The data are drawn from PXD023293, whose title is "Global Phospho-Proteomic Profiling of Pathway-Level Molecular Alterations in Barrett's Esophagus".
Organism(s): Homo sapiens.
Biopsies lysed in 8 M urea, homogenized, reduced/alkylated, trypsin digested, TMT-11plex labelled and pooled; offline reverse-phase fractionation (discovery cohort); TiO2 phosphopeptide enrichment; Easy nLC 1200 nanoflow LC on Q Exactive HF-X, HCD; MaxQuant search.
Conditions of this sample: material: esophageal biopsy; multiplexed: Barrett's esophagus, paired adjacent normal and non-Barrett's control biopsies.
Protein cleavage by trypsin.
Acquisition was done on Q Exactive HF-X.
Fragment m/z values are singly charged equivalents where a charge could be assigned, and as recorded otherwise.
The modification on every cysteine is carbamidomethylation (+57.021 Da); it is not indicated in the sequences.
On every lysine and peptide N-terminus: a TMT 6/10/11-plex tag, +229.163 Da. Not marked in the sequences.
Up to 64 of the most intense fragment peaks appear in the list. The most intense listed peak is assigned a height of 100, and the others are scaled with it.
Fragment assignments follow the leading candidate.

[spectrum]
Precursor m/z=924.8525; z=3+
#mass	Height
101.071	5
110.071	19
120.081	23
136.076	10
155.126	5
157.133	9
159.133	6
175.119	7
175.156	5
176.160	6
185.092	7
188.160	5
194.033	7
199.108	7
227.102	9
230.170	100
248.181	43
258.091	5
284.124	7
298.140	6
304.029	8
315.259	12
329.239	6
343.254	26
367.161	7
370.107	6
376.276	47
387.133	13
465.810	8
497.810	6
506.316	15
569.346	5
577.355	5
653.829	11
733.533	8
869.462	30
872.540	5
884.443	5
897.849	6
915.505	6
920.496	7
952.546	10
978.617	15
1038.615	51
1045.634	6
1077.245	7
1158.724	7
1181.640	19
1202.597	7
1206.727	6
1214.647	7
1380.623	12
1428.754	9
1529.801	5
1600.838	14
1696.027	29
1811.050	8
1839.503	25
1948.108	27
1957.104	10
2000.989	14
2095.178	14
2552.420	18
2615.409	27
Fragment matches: 376.276 (y1) | 733.533 (y2) | 497.810 (y4^2) | 952.546 (y13^2) | 343.254 (b1) | 506.316 (b2) | 577.355 (b3) | 869.462 (b5) | 465.810 (y4-64^2) | 1045.634 (y5-64) | 1158.724 (y6-64) | 315.259 (a1) | 136.076 (Imm-Y) | 230.170 (tag ion)
Candidates:
1. LYAYEPADTALLLDNM[Oxidation]KK 0.65
2. LYAYEP[Oxidation]ADTALLLDNMKK 0.20
The doubt is over which residue is modified.
Source protein: Anterior gradient protein 2 homolog (AGR2, O95994)
Protein's organism: Homo sapiens
Measured neutral mass: 2771.536 Da